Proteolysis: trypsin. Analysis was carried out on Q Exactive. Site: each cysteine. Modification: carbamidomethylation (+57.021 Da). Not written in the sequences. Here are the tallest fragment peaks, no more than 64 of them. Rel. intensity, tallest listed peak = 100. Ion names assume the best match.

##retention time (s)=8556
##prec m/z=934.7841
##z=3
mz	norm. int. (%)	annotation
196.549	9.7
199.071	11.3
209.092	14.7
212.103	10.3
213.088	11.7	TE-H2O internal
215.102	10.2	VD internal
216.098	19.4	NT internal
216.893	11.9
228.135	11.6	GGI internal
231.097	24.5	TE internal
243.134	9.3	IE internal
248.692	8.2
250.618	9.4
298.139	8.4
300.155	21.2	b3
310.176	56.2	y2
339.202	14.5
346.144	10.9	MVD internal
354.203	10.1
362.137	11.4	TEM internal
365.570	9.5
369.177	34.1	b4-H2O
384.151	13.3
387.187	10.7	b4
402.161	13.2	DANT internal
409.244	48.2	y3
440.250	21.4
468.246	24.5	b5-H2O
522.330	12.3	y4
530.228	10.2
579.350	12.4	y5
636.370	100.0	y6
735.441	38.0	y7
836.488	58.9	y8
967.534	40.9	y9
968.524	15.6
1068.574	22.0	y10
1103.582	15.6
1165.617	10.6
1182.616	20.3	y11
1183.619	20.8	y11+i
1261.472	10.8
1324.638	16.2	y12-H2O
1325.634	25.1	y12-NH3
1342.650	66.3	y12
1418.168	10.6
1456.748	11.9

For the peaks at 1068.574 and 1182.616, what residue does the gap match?
The gap amounts to 114.042; the matching residue is asparagine (N) at residue mass 114.043.

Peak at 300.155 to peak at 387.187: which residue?
Delta = 87.032; match: serine (S) (residue mass 87.032).

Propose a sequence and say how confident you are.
{"GIESVTEMVDANTICNTMTVGGIVYK": 0.99}